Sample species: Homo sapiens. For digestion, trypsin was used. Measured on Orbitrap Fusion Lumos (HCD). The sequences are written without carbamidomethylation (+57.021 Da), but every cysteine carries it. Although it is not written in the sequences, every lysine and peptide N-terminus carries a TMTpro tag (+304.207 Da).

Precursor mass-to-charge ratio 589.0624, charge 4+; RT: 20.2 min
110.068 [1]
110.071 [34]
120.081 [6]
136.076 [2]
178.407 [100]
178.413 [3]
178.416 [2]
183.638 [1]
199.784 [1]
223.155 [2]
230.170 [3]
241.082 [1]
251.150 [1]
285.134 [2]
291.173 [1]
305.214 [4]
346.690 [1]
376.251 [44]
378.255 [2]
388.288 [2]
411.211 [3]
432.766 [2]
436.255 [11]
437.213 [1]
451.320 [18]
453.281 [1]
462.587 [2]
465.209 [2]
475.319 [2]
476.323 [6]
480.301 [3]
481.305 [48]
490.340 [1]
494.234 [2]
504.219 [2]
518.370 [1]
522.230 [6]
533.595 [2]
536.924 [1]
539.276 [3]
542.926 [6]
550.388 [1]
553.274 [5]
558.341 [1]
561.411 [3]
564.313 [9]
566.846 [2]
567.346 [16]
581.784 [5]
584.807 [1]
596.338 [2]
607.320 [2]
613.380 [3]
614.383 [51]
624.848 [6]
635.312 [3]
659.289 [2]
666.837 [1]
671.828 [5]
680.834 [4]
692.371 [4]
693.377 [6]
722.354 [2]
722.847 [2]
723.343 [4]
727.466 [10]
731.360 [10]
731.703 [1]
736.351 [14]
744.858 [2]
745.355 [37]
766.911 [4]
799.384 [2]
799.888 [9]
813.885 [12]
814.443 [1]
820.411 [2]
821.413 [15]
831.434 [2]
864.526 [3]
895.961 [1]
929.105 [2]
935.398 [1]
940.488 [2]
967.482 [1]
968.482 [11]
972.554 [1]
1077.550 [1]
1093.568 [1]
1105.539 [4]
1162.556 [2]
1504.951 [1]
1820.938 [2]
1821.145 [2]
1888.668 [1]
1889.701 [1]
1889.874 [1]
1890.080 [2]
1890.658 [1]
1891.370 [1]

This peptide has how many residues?
Residues: 14.

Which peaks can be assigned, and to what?
451.320 -> y1; 614.383 -> y2; 727.466 -> y3; 864.526 -> y4; 432.766 -> y4(2+); 596.338 -> y7(2+); 624.848 -> y8(2+); 693.377 -> y9(2+); 462.587 -> y9(3+); 766.911 -> y10(2+); 831.434 -> y11(2+); 436.255 -> b1; 564.313 -> b2; 692.371 -> b3; 821.413 -> b4; 968.482 -> b5; 1105.539 -> b6; 553.274 -> b6(2+); 1162.556 -> b7; 581.784 -> b7(2+); 680.834 -> b9(2+); 745.355 -> b10(2+); 813.885 -> b11(2+); 542.926 -> b11(3+); 671.828 -> b9-H2O(2+); 736.351 -> b10-H2O(2+); 940.488 -> a5; 1077.550 -> a6; 584.807 -> parent-NH3(4+); 223.155 -> int. HI-CO; 251.150 -> int. HI; 285.134 -> int. FH; 465.209 -> int. PTEH; 110.071 -> Imm-H; 120.081 -> Imm-F; 136.076 -> Imm-Y; 305.214 -> tag ion

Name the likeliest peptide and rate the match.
{"MQQEFHGPTEHIYK": "almost certain, 99%"}

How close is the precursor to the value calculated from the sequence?
The expected m/z is 589.0618, making the error +1.0 ppm.

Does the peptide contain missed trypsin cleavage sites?
There are none.

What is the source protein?
CDK5 regulatory subunit-associated protein 2 (CDK5RAP2, Q96SN8), residues 88 to 101.